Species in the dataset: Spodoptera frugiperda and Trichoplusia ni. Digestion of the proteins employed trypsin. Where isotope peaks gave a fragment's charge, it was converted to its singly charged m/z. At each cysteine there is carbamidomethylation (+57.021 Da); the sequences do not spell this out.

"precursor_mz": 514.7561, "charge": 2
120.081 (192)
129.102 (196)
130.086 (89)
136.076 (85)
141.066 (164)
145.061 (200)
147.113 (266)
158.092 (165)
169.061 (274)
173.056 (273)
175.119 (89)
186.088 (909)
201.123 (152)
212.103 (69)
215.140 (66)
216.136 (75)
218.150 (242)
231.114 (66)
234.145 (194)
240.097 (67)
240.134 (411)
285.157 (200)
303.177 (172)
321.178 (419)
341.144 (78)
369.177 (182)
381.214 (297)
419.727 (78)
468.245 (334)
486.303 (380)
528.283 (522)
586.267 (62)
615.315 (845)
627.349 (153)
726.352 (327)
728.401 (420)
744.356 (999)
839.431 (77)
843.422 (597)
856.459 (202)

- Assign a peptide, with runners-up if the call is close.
  ANVEFFSSK
Estimated confidence: almost certain, 99%
Runners-up: none found

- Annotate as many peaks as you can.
  120.081 -> F immonium, 129.102 -> y1-H2O, 130.086 -> y1-NH3, 147.113 -> y1, 158.092 -> a2, 169.061 -> b2-NH3, 186.088 -> b2, 216.136 -> y2-H2O, 234.145 -> y2, 285.157 -> b3, 321.178 -> y3, 468.245 -> y4, 615.315 -> y5, 726.352 -> y6-H2O, 744.356 -> y6, 843.422 -> y7

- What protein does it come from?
  S phase cyclin A-associated protein in the endoplasmic reticulum (LOC113499727, A0A7E5W649, Trichoplusia ni), residues 211 to 219.